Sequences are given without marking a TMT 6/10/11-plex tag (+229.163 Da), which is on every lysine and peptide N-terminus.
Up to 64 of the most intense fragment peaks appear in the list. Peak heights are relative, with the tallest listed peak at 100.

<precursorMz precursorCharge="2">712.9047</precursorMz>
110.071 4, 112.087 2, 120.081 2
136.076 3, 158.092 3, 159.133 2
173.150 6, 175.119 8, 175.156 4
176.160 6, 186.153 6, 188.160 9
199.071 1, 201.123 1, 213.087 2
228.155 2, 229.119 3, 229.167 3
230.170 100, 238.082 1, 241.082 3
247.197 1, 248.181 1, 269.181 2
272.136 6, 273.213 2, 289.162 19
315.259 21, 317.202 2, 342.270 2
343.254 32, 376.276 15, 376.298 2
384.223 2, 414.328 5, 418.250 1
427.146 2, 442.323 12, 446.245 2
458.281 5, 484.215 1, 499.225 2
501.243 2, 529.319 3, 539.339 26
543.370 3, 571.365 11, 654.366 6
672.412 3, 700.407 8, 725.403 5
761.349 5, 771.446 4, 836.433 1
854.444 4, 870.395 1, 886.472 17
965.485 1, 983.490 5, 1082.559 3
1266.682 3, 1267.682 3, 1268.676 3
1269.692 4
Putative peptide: LVEEADYK
ID confidence: firm, 99%
PTMs: only the fixed ones; Molecular formula: C59[13C]8H107N11[15N]2O20; Monoisotopic mass: 1423.7964 Da; Mass error: -1.1 ppm; Bond coverage: 7 of 7; Taxon: Pisum sativum; Observed mass: 1423.795 Da; Order not shown by the fragments: none
Peak annotations:
110.071 4 n/a, 112.087 2 n/a, 120.081 2 n/a
136.076 3 imm Y, 158.092 3 n/a, 159.133 2 n/a
173.150 6 n/a, 175.119 8 n/a, 175.156 4 n/a
176.160 6 n/a, 186.153 6 n/a, 188.160 9 n/a
199.071 1 n/a, 201.123 1 int VE-CO, 213.087 2 n/a
228.155 2 n/a, 229.119 3 int VE, 229.167 3 n/a
230.170 100 whole tag, 238.082 1 n/a, 241.082 3 n/a
247.197 1 n/a, 248.181 1 n/a, 269.181 2 n/a
272.136 6 n/a, 273.213 2 n/a, 289.162 19 n/a
315.259 21 a1, 317.202 2 n/a, 342.270 2 n/a
343.254 32 b1, 376.276 15 y1, 376.298 2 n/a
384.223 2 n/a, 414.328 5 a2, 418.250 1 n/a
427.146 2 n/a, 442.323 12 b2, 446.245 2 n/a
458.281 5 n/a, 484.215 1 n/a, 499.225 2 n/a
501.243 2 n/a, 529.319 3 n/a, 539.339 26 y2
543.370 3 a3, 571.365 11 b3, 654.366 6 y3
672.412 3 a4, 700.407 8 b4, 725.403 5 y4
761.349 5 n/a, 771.446 4 b5, 836.433 1 y5-H2O
854.444 4 y5, 870.395 1 n/a, 886.472 17 b6
965.485 1 y6-H2O, 983.490 5 y6, 1082.559 3 y7
1266.682 3 n/a, 1267.682 3 n/a, 1268.676 3 n/a
1269.692 4 n/a

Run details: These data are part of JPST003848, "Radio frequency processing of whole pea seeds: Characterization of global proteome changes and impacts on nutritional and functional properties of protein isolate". The sample was taken from Lathyrus oleraceus subsp. oleraceus. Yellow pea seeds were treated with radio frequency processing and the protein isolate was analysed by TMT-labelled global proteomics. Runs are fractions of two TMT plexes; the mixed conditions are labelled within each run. Digestion of the proteins employed trypsin. MS instrument: Q Exactive | fragmentation: HCD.